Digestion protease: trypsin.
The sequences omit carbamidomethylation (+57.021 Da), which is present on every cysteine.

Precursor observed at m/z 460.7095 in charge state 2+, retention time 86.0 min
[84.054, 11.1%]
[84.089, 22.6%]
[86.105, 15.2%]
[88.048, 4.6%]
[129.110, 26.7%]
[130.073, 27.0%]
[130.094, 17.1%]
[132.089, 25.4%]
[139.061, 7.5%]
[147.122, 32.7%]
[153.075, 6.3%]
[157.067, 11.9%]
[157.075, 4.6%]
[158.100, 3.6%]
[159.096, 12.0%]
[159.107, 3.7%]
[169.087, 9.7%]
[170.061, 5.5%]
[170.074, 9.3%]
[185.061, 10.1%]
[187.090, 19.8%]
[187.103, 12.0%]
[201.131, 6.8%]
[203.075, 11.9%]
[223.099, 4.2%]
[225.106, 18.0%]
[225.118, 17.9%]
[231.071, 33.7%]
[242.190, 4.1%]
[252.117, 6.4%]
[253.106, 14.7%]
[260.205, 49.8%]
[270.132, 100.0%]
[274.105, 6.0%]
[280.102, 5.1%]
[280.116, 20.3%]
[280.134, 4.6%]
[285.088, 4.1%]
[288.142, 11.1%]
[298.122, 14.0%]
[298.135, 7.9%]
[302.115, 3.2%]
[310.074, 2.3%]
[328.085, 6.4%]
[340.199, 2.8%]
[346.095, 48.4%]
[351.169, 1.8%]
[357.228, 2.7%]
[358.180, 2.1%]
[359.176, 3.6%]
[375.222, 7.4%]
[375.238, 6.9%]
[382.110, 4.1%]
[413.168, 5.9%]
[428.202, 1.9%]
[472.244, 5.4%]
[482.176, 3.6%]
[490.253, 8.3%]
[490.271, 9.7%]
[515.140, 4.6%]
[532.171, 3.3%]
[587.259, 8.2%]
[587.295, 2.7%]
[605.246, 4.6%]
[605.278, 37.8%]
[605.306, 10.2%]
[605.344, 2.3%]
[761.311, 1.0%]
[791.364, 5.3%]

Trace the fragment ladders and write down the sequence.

Precursor at m/z 460.7095 and 2+, hence neutral mass 919.404 Da.

In the y series, reading runs from the C-terminus and begins at water plus a proton (19.018):
y2 260.205: +241.187 = a gap (could be K + L/I, in either order)
y3 375.222: +115.017 = D
y4 490.253: +115.031 = D
y5 605.278: +115.025 = D
y6 791.364: +186.086 = W
Delta (MH+ - last y): 129.05 = E

The steps fix EWDDD[gap 241.187], where a mass stands for residues that they leave open.

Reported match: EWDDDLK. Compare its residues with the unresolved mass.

- LK: calculated 241.179, observed 241.187
Peptide mass: 919.392 Da (calculated).

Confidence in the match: near certain, 99%
Fragment assignments: y2-18 = 242.19 | y2 = 260.21 | a2 = 288.14 | b2-18 = 298.12 | y3 = 375.22 | y4-18 = 472.24 | y4 = 490.25 | y5-18 = 587.26 | y5 = 605.28 | y6 = 791.36